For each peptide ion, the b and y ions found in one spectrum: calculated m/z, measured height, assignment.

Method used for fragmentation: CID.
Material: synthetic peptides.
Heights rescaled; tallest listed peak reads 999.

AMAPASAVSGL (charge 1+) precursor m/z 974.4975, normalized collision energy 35
276.16, 4 [y3] | 371.17, 22 [b4]
375.22, 7 [y4] | 442.21, 72 [b5]
446.26, 8 [y5] | 529.24, 85 [b6]
533.29, 72 [y6] | 600.28, 237 [b7]
604.33, 6 [y7] | 699.35, 728 [b8]
701.38, 999 [y8] | 772.42, 318 [y9]
786.38, 355 [b9] | 843.40, 297 [b10]
903.46, 3 [y10]

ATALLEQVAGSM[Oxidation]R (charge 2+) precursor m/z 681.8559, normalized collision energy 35
244.13, 9 [b3] | 318.66, 1 [y6^2+]
322.15, 47 [y2] | 357.21, 46 [b4]
382.69, 4 [y7^2+] | 409.19, 160 [y3]
447.21, 3 [y8^2+] | 466.21, 999 [y4]
470.30, 80 [b5] | 503.75, 6 [y9^2+]
537.24, 459 [y5] | 560.29, 52 [y10^2+]
595.81, 54 [y11^2+] | 599.34, 74 [b6]
636.31, 179 [y6] | 646.34, 8 [y12^2+]
727.40, 76 [b7] | 764.37, 174 [y7]
826.47, 281 [b8] | 893.41, 296 [y8]
897.50, 619 [b9] | 954.53, 116 [b10]
1006.50, 128 [y9] | 1041.56, 41 [b11]
1119.58, 17 [y10] | 1188.59, 19 [b12]
1190.62, 7 [y11]

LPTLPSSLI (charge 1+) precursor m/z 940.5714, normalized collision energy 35
312.19, 43 [b3] | 332.22, 9 [y3]
419.25, 6 [y4] | 425.28, 78 [b4]
516.30, 999 [y5] | 522.33, 16 [b5]
609.36, 41 [b6] | 629.39, 183 [y6]
696.39, 166 [b7] | 730.43, 13 [y7]
809.48, 373 [b8] | 827.49, 129 [y8]